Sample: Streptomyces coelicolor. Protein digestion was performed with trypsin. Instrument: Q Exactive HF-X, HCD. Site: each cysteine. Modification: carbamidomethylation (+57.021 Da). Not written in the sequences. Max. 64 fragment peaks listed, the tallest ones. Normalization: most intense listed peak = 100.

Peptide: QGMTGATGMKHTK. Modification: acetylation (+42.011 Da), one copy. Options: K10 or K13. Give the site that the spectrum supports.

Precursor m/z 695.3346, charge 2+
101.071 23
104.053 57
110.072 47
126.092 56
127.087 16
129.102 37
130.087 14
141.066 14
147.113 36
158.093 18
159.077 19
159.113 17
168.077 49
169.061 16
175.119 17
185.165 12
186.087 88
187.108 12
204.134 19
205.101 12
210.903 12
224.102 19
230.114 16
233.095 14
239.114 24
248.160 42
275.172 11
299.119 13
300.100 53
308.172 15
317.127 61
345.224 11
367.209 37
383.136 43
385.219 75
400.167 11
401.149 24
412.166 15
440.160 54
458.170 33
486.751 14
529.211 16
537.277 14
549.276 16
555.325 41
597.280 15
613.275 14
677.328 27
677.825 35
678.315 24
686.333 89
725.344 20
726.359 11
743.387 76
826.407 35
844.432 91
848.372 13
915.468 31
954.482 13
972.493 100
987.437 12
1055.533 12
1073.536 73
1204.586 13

Result: site K10, QGMTGATGMK[Acetyl]HTK. Agreement with y1 at 147.113, y2 at 248.160 and y3 at 385.219 is found for K10 but not for K13.

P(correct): 0.99
Interpreted peaks: 972.493 y9 | 844.432 y7 | 686.333 precursor-H2O 2+ | 186.087 b2 | 743.387 y6 | 385.219 y3 | 1073.536 y10 | 317.127 b3 | 104.053 immonium M | 126.092 immonium K(ac)-NH3 | 300.100 b3-NH3 | 168.077 b2-H2O | 110.072 immonium H | 248.160 y2 | 555.325 y4 | 367.209 y3-H2O | 129.102 y1-H2O | 147.113 y1 | 458.170 b5-NH3 | 915.468 y8 | 401.149 b4-NH3 | 239.114 int. HT | 101.071 a1 | 159.077 int. TG | 158.093 a2 | 169.061 b2-NH3 | 230.114 int. TGA | 529.211 b6-NH3 | 308.172 int. K[Acetyl]H | 141.066 int. TG-H2O | 537.277 y10 2+ | 130.087 y1-NH3 | 233.095 int. MT | 486.751 y9 2+ | 613.275 b12-H2O 2+ | 1204.586 y11 | 299.119 b3-H2O | 954.482 y9-H2O | 1055.533 y10-H2O | 987.437 b10-H2O | 205.101 int. MT-CO | 726.359 y6-NH3 | 400.167 b4-H2O